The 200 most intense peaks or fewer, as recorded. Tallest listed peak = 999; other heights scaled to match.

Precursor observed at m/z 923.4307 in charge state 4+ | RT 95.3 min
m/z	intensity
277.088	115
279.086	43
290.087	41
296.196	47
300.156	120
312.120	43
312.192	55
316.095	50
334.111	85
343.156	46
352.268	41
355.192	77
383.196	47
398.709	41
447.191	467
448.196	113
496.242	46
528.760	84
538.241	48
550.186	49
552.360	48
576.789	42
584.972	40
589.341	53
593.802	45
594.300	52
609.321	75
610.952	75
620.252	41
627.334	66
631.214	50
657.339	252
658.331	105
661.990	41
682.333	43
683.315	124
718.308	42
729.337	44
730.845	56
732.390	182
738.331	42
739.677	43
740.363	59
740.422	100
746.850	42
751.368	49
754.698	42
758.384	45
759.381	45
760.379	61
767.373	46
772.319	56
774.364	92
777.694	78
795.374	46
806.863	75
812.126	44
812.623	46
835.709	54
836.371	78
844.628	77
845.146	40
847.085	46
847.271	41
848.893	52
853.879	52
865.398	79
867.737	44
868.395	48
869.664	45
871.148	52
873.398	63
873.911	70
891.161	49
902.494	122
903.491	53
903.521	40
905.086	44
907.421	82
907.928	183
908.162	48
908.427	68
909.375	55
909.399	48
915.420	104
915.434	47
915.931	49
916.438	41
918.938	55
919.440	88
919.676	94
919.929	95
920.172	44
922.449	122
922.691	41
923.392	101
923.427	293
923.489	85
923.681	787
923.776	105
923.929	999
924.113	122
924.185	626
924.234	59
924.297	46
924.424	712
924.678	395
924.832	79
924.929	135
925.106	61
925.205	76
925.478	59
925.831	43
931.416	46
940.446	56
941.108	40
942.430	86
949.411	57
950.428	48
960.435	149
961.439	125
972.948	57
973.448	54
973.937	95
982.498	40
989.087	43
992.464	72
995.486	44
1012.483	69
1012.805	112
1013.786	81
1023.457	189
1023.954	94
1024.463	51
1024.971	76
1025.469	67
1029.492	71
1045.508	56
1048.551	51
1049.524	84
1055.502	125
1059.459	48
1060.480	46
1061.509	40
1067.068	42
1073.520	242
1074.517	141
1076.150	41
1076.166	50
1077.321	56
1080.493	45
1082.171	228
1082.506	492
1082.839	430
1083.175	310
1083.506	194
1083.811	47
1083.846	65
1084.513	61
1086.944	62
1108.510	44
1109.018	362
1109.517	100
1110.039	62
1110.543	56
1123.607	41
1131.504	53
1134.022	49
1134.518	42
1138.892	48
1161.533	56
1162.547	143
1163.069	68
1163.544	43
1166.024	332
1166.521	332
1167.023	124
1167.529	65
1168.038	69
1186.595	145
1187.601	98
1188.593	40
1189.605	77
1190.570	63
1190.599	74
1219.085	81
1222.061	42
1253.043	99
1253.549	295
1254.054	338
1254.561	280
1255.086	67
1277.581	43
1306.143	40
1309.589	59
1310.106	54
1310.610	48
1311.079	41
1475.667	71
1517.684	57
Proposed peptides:
- IGEM[Oxidation]PLTDSILC[Propionamide]DGLTDAFHNC[Propionamide]HM[Oxidation]GITAENVAK [99%]
PTMs: oxidation on M4, propionamide on C12, propionamide on C22 and oxidation on M24
Precursor error: +2.8 ppm
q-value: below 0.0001
From protein: Acetyl-CoA acetyltransferase, cytosolic (ACAT2, Q9BWD1)
Residues: 137-169
Observed mass: 3689.694 Da
Ions assigned: p^4+ iso2 at 923.929; p^4+ iso1 at 923.681; p^4+ iso3 at 924.185; y29^3+ iso1 at 1082.506; b4 at 447.191; y29^3+ iso2 at 1082.839; b20^2+ at 1109.018; b21^2+ at 1166.024; b21^2+ iso1 at 1166.521; y29^3+ iso3 at 1083.175; p^4+ at 923.427; b6 at 657.339; b10 at 1073.520; y29^3+ at 1082.171; y18^2+ at 1023.457; y7 at 732.390; b9 at 960.435; b11 at 1186.595; b10 iso1 at 1074.517; b9 iso1 at 961.439; b10-H2O at 1055.502; b21^2+ iso2 at 1167.023; y9 at 902.494; b3 at 300.156; b4 iso1 at 448.196; y16^2+ at 915.420; b20^2+ iso1 at 1109.517; b22^2+ at 1253.043; b11 iso1 at 1187.601; y18^2+ iso1 at 1023.954; b9-H2O at 942.430; y10 at 1049.524; p-CH4SO^4+ at 907.421; y21^3+ at 777.694; y18^2+ iso3 at 1024.971; b13 at 1475.667; internal PLTDSI at 627.334; b21^2+ iso3 at 1167.529; b8 at 873.398; b7-H2O at 740.363; y23^2+ at 1309.589; b25^3+ at 949.411; y27^2+ at 1517.684; y17^2+ at 972.948; internal PLT at 312.192; p-H2O^4+ at 918.938; y22^3+ at 835.709; y17^2+ iso1 at 973.448; y9 iso1 at 903.491; y11^2+ iso1 at 594.300; y18^2+ iso2 at 1024.463; y11^2+ at 593.802; b7 at 758.384; y13-NH3^2+ at 729.337; y20^2+ at 1108.510

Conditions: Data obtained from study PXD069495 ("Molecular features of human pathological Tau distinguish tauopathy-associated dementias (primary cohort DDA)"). The sample analysed here came from Homo sapiens. Sample details: material: cerebral cortex; clinical group: chronic traumatic encephalopathy; extract: sarkosyl-insoluble fraction. Protein digestion was performed with trypsin. Instrument of acquisition: timsTOF Pro.